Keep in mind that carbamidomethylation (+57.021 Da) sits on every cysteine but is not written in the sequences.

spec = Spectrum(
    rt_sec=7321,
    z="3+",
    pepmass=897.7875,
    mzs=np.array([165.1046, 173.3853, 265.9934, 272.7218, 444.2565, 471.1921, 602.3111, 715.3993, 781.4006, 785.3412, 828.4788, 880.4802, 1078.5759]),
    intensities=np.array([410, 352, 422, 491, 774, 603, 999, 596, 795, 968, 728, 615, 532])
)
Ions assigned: 602.3111 y6, 715.3993 y7 +L, 828.4788 y8 +I, 1078.5759 y10 +SY, 781.4006 b7, 880.4802 b8 +V
Rank 1: HVASCLLVSDTSTELSYILPSEAAK
P(correct): 0.90
Other candidates: none
Mods: only the fixed ones
Calculated monoisotopic mass: 2690.3473 Da
Bond coverage: 6 of 24
Taxon: Homo sapiens
Order taken from the database: H1-L7, S9-L15, S16-Y17, P20-K25

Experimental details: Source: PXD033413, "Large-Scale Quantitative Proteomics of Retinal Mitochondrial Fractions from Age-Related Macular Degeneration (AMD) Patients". The sample material stems from Homo sapiens. The sample: material: retinal pigment epithelium, organelle-enriched fraction; clinical group: no AMD (Minnesota Grading System stage 1). Protease: trypsin. Instrument | Orbitrap Fusion Lumos.